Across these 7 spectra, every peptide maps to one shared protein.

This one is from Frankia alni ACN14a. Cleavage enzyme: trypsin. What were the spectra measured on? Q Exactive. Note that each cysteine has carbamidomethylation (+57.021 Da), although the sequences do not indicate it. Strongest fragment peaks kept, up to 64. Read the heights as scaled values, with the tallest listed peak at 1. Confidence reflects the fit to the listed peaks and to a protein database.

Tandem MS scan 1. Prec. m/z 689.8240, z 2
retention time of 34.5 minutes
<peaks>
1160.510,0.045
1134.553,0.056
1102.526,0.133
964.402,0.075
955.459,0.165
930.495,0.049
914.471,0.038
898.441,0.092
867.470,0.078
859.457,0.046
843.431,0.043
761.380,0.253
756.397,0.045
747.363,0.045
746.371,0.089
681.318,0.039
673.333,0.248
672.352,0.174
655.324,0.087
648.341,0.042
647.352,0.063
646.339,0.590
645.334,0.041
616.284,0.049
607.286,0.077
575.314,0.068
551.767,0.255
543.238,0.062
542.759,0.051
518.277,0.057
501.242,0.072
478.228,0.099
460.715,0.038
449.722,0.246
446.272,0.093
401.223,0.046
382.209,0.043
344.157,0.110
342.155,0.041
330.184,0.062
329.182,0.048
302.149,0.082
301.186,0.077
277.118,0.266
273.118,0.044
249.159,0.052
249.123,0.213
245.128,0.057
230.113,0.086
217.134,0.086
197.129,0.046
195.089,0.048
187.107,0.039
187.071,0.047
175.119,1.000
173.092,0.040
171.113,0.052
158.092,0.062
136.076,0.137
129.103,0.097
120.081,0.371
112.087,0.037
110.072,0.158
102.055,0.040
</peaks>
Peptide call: FEFGHDAEGTLR
Probability correct: 99%
Lower-ranked matches: none
Peak assignments: 175.119 (y1), 446.272 (y4), 575.314 (y5), 761.380 (y7), 898.441 (y8), 449.722 (y8++), 955.459 (y9), 478.228 (y9++), 1102.526 (y10), 551.767 (y10++), 616.284 (y11++), 277.118 (b2), 158.092 (y1-NH3), 542.759 (y10-H2O++), 607.286 (y11-H2O++), 249.123 (a2), 187.071 (internal DA), 195.089 (internal GH), 342.155 (internal FGH), 102.055 (imm E), 110.072 (imm H), 112.087 (imm R-NH3), 120.081 (imm F)

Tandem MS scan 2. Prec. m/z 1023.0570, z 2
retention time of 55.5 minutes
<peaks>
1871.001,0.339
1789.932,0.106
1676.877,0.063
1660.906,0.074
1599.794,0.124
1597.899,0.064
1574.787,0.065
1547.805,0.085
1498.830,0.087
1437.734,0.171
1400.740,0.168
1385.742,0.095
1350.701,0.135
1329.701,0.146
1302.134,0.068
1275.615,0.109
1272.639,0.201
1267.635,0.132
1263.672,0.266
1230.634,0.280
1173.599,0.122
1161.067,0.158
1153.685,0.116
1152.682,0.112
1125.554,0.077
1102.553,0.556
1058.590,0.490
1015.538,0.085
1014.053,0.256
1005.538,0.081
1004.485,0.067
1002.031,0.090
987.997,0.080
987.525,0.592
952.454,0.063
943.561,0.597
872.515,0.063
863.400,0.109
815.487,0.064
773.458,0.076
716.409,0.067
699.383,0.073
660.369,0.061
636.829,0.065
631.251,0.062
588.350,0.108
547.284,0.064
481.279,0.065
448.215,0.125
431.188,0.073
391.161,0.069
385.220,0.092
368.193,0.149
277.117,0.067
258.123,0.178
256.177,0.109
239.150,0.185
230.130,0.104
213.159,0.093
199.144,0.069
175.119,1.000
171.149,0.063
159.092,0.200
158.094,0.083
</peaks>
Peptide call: VRELFAVGDDAVLLVASDR
Probability correct: 99%
Lower-ranked matches: none
Peak assignments: 175.119 (y1), 448.215 (y4), 547.284 (y5), 660.369 (y6), 773.458 (y7), 943.561 (y9), 1058.590 (y10), 1230.634 (y12), 1329.701 (y13), 1400.740 (y14), 1547.805 (y15), 1660.906 (y16), 1789.932 (y17), 256.177 (b2), 385.220 (b3), 716.409 (b6), 815.487 (b7), 987.525 (b9), 1102.553 (b10), 1173.599 (b11), 636.829 (b12++), 1385.742 (b13), 1498.830 (b14), 1597.899 (b15), 1871.001 (b18), 158.094 (y1-NH3), 431.188 (y4-NH3), 239.150 (b2-NH3), 368.193 (b3-NH3), 481.279 (b4-NH3), 699.383 (b6-NH3), 1014.053 (precursor-H2O++), 213.159 (internal VL)
Another precursor seems to contribute: WAFENVAFEAGGVDHSSPGSSFTVGGSIVR [z=3] - 258.123 (b2), 588.350 (y6), 1263.672 (y13), 1350.701 (y14), 1437.734 (y15), 1574.787 (y16)

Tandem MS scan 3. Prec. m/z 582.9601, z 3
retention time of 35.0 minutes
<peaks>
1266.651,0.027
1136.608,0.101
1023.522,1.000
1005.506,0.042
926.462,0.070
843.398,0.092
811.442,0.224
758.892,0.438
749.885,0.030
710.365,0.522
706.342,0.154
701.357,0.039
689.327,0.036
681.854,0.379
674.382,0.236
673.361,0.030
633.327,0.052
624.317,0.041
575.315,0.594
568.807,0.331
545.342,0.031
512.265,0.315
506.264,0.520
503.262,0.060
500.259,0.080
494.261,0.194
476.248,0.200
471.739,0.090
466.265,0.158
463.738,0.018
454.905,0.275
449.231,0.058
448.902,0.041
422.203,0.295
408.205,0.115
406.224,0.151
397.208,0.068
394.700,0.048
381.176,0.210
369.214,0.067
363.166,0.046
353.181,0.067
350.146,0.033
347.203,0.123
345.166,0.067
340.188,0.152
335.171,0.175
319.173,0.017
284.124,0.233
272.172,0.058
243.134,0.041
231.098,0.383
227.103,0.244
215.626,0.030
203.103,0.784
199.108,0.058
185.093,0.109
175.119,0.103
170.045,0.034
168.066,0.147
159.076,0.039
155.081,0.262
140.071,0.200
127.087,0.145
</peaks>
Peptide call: TEPGPELPDHVVEATR
Probability correct: 99%
Lower-ranked matches: none
Peak assignments: 175.119 (y1), 347.203 (y3), 476.248 (y4), 575.315 (y5), 674.382 (y6), 811.442 (y7), 406.224 (y7++), 926.462 (y8), 463.738 (y8++), 1023.522 (y9), 512.265 (y9++), 1136.608 (y10), 568.807 (y10++), 633.327 (y11++), 681.854 (y12++), 710.365 (y13++), 758.892 (y14++), 506.264 (y14+++), 231.098 (b2), 1005.506 (y9-H2O), 503.262 (y9-H2O++), 624.317 (y11-H2O++), 701.357 (y13-H2O++), 749.885 (y14-H2O++), 706.342 (b7-H2O), 203.103 (a2), 127.087 (internal PG-CO), 155.081 (internal PG), 199.108 (internal EP-CO), 227.103 (internal EP), 243.134 (internal EL), 284.124 (internal EPG), 340.188 (internal PEL), 350.146 (internal PDH), 381.176 (internal EPGP), 397.208 (internal GPEL), 494.261 (internal PGPEL), 689.327 (internal PELPDH)

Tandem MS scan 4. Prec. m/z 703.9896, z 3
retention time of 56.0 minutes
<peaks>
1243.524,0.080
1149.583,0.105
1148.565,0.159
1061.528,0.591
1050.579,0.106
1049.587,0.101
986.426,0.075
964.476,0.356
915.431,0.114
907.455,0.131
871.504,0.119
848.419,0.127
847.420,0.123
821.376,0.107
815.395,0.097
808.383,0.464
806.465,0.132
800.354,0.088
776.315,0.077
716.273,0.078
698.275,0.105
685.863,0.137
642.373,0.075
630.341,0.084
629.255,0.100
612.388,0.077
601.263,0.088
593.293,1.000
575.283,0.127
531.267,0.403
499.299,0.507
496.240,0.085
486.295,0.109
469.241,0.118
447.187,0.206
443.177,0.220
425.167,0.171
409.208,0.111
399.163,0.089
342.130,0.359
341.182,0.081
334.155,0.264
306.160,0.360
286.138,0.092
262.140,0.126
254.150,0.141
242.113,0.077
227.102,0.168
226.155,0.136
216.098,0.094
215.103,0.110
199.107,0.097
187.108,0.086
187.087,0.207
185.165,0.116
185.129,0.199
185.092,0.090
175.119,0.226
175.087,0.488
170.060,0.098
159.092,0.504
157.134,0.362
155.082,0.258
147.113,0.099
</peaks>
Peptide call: FWPEDTWSPGVSQPSFDK
Probability correct: 99%
Lower-ranked matches: none
Peak assignments: 147.113 (y1), 262.140 (y2), 409.208 (y3), 496.240 (y4), 593.293 (y5), 808.383 (y7), 907.455 (y8), 964.476 (y9), 1061.528 (y10), 531.267 (y10++), 1148.565 (y11), 334.155 (b2), 575.283 (y5-H2O), 306.160 (a2), 155.082 (internal PG), 185.092 (internal SP), 187.108 (internal VS), 199.107 (internal PE-CO), 216.098 (internal SQ), 227.102 (internal PE), 242.113 (internal SPG), 254.150 (internal PGV), 341.182 (internal SPGV), 342.130 (internal PED), 443.177 (internal PEDT), 447.187 (internal PSFD), 469.241 (internal PGVSQ), 629.255 (internal PEDTW), 159.092 (imm W)

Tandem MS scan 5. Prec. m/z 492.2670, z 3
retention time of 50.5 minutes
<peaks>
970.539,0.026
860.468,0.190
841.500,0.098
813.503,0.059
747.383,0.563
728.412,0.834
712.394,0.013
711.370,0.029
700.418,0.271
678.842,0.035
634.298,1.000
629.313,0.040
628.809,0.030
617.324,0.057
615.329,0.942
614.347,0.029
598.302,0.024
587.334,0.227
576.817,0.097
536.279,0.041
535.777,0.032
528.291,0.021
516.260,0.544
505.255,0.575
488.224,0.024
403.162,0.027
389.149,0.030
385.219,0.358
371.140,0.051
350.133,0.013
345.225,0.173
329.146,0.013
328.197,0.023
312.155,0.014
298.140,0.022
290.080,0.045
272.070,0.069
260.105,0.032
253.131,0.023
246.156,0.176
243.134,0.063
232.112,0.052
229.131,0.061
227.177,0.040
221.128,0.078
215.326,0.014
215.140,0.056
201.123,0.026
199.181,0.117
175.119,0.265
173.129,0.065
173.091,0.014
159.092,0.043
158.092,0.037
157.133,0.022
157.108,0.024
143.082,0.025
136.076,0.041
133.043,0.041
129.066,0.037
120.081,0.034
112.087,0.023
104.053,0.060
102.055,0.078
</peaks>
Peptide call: RLDMVLIECVAR
Probability correct: 99%
Lower-ranked matches: none
Peak assignments: 175.119 (y1), 246.156 (y2), 345.225 (y3), 505.255 (y4), 253.131 (y4++), 634.298 (y5), 747.383 (y6), 860.468 (y7), 385.219 (b3), 516.260 (b4), 615.329 (b5), 728.412 (b6), 841.500 (b7), 970.539 (b8), 157.108 (y1-H2O), 158.092 (y1-NH3), 229.131 (y2-NH3), 328.197 (y3-NH3), 488.224 (y4-NH3), 598.302 (b5-NH3), 587.334 (a5), 700.418 (a6), 813.503 (a7), 199.181 (internal LI-CO), 215.140 (internal IE-CO), 227.177 (internal LI), 232.112 (internal CV-CO), 243.134 (internal IE), 260.105 (internal CV), 272.070 (internal EC-H2O), 290.080 (internal EC), 371.140 (internal ECV-H2O), 389.149 (internal ECV), 403.162 (internal IEC), 102.055 (imm E), 104.053 (imm M), 112.087 (imm R-NH3), 133.043 (imm C(cam))

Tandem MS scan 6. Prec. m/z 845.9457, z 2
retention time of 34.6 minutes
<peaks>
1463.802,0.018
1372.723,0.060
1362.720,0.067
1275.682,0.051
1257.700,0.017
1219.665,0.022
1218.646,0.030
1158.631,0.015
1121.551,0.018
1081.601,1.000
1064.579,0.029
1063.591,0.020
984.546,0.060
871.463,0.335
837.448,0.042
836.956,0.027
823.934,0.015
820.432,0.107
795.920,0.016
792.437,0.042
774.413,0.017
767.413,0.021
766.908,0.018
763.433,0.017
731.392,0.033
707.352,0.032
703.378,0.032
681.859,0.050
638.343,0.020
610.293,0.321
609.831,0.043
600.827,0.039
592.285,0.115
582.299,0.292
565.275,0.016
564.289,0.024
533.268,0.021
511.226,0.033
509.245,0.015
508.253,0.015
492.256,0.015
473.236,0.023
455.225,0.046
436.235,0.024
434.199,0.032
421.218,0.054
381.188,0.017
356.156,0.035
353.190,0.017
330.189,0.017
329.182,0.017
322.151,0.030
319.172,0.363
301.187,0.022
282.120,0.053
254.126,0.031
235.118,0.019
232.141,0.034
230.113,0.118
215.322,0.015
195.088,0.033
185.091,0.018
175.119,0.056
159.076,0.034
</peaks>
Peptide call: TGAVSGHPLPAGLVDGSR
Probability correct: 99%
Lower-ranked matches: none
Peak assignments: 175.119 (y1), 319.172 (y3), 434.199 (y4), 533.268 (y5), 703.378 (y7), 774.413 (y8), 871.463 (y9), 436.235 (y9++), 984.546 (y10), 1081.601 (y11), 609.831 (y12++), 1275.682 (y13), 638.343 (y13++), 1362.720 (y14), 681.859 (y14++), 731.392 (y15++), 766.908 (y16++), 159.076 (b2), 230.113 (b3), 329.182 (b4), 473.236 (b6), 610.293 (b7), 707.352 (b8), 820.432 (b9), 1158.631 (b13), 1257.700 (b14), 1372.723 (b15), 1063.591 (y11-H2O), 1064.579 (y11-NH3), 600.827 (y12-H2O++), 455.225 (b6-H2O), 592.285 (b7-H2O), 301.187 (a4), 582.299 (a7), 792.437 (a9), 195.088 (internal GH), 235.118 (internal HP), 282.120 (internal SGH), 381.188 (internal VSGH), 767.413 (y16++ isotope)

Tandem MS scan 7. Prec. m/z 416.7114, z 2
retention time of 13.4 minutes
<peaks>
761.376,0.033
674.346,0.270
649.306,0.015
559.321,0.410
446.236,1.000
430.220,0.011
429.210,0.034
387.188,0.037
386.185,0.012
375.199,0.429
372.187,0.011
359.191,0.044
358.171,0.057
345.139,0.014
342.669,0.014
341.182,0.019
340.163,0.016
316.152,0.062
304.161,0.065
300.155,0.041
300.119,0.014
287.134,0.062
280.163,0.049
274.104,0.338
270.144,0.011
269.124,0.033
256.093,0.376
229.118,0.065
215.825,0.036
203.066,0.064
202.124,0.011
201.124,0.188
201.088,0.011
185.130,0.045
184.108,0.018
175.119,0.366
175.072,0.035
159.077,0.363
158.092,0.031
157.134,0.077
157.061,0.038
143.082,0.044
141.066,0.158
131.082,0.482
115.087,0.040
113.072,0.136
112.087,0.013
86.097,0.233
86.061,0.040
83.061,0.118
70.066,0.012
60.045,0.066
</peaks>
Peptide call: ASDLAAER
Probability correct: 99%
Lower-ranked matches: none
Peak assignments: 175.119 (y1), 304.161 (y2), 375.199 (y3), 446.236 (y4), 559.321 (y5), 280.163 (y5++), 674.346 (y6), 761.376 (y7), 159.077 (b2), 274.104 (b3), 387.188 (b4), 158.092 (y1-NH3), 287.134 (y2-NH3), 358.171 (y3-NH3), 429.210 (y4-NH3), 372.187 (y7-H2O++), 141.066 (b2-H2O), 256.093 (b3-H2O), 131.082 (a2), 359.191 (a4), 115.087 (internal AA-CO), 143.082 (internal AA), 157.134 (internal LA-CO), 175.072 (internal SD-CO), 185.130 (internal LA), 201.088 (internal AE), 201.124 (internal DL-CO), 203.066 (internal SD), 229.118 (internal DL), 300.155 (internal DLA), 316.152 (internal SDL), 60.045 (imm S), 86.097 (imm L/I), 112.087 (imm R-NH3)

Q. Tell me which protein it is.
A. Phosphoribosylaminoimidazole-succinocarboxamide synthase (purC, Q0RB96).

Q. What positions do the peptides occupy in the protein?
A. VRELFAVGDDAVLLVASDR (19-37), RLDMVLIECVAR (103-114), TGAVSGHPLPAGLVDGSR (128-145), ASDLAAER (194-201), FEFGHDAEGTLR (210-221), FWPEDTWSPGVSQPSFDK (234-251), TEPGPELPDHVVEATR (266-281).

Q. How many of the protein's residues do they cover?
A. A total of 103 of 303 residues (34%).